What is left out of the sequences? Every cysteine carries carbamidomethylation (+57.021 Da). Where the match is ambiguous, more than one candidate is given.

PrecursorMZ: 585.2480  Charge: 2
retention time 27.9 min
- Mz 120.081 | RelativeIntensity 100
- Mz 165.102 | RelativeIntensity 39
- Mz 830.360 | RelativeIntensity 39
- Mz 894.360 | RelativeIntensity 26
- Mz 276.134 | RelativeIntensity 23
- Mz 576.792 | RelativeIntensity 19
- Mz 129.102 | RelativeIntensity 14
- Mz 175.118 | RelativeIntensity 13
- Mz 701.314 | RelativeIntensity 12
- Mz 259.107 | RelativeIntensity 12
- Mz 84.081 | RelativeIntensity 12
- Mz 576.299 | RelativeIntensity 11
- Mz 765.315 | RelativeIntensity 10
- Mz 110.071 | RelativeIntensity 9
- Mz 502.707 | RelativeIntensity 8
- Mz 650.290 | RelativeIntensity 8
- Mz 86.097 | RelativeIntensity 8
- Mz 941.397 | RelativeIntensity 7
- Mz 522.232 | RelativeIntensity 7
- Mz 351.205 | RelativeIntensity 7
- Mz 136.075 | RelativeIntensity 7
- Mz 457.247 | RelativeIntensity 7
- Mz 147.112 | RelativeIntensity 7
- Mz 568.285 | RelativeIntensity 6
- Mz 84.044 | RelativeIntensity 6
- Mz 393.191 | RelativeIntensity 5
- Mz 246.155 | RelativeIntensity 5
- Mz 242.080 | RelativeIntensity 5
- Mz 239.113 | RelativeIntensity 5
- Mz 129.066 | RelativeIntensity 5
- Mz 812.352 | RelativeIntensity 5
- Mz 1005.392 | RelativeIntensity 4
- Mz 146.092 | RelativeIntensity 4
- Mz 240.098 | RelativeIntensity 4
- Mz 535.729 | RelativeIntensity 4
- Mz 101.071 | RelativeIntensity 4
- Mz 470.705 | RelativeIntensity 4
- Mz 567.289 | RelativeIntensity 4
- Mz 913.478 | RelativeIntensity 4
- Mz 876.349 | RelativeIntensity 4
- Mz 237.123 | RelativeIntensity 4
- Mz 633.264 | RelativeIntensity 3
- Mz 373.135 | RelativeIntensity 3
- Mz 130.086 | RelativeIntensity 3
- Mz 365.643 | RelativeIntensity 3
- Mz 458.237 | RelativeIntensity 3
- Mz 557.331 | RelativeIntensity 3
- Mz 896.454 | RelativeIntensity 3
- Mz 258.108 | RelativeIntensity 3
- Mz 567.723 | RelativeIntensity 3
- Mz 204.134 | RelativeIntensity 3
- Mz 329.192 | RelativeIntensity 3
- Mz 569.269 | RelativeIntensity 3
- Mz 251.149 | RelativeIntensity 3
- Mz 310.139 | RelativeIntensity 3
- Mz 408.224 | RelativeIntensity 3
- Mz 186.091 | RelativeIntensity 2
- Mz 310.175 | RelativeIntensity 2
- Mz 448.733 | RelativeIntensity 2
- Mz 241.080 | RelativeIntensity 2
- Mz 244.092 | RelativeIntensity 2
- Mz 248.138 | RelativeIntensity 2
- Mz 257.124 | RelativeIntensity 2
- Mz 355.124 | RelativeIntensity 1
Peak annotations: y1 175.12 | y2 246.16 | y3 393.19 | y4 522.23 | y5 650.29 | y6 765.32 | y7 894.36 | b2 276.13 | y3-CH4SO 329.19 | y4-CH4SO 458.24 | y5-NH3 633.26 | y7-CH4SO 830.36 | y7-H2O 876.35 | y8-NH3 1005.39 | y8-H2O++ 502.71 | b2-NH3 259.11 | a2 248.14 | QE-H2O internal 240.10 | DQ internal 244.09 | QE internal 258.11 | QED-H2O internal 355.12 | QED internal 373.14 | imm E-H2O 84.04 | imm Q 101.07 | imm F 120.08
Candidates:
#1 FQEDQEM[Oxidation]AR (0.99)
Theoretical neutral mass: 1168.4819 Da
Error: -0.4 ppm
Cleavages seen: 7 of 8
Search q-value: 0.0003
Source protein: Ribosome quality control complex subunit TCF25 (Tcf25, Q8R3L2)
Location: 298-306
Species: Mus musculus
Neutral mass: 1168.481 Da
Order taken from the database: F1-Q2

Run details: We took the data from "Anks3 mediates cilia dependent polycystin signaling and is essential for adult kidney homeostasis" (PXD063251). Sample source (organism): Mus musculus. Experimental condition: strain: Pkd1 flox/flox; Pax8rtTA; TetOCre; material: primary kidney cell culture; extract: anti-Anks3 immunoprecipitate, 75 kDa gel band. Digestion: trypsin. Note that the instrument was Q Exactive Plus.